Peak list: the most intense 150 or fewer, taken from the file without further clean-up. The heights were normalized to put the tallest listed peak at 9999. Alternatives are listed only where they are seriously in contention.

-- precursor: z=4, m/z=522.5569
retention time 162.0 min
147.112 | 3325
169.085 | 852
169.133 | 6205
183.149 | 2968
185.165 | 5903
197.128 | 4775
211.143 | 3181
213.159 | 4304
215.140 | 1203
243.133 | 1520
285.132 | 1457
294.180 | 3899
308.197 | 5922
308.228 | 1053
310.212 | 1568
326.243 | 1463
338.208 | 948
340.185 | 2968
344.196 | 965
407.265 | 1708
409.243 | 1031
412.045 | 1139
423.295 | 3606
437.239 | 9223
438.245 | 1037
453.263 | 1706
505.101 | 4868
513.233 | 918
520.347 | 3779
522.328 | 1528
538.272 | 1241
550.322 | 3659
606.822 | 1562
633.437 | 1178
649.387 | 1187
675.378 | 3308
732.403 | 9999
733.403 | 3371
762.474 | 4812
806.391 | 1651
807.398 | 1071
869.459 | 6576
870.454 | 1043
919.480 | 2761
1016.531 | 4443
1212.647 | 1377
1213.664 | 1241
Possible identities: {"LVLPPLELPVFHGPGNLFK": "confident, 99%"}
Modifications: none; Mass error: +0.3 ppm; Share of listed intensity explained: 85%; Bond coverage: 14 of 18; Order not shown by the fragments: L1-V2, P9-V10, P14-N16
Peak annotations:
732.403: y7
437.239: internal PPLE
869.459: y8
169.133: internal PV-CO
308.197: internal LPP
185.165: a2
762.474: b7
197.128: internal PV
1016.531: y9
213.159: b2
294.180: y2
520.347: b5
550.322: internal PPLEL
423.295: b4
733.403: y7 isotope
147.112: y1
675.378: y6
211.143: internal LP
183.149: internal LP-CO
340.185: internal PLE
407.265: y3
310.212: internal VLP
606.822: y11^2+
243.133: internal LE
326.243: b3
285.132: internal FH
1212.647: y11
538.272: internal PVFHG
215.140: internal LE-CO
649.387: internal PLELPV
633.437: b6
308.228: b3-H2O
438.245: internal PPLE isotope
344.196: internal PVF

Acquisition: Proteins were digested with trypsin. Instrument for these spectra: Q Exactive Plus.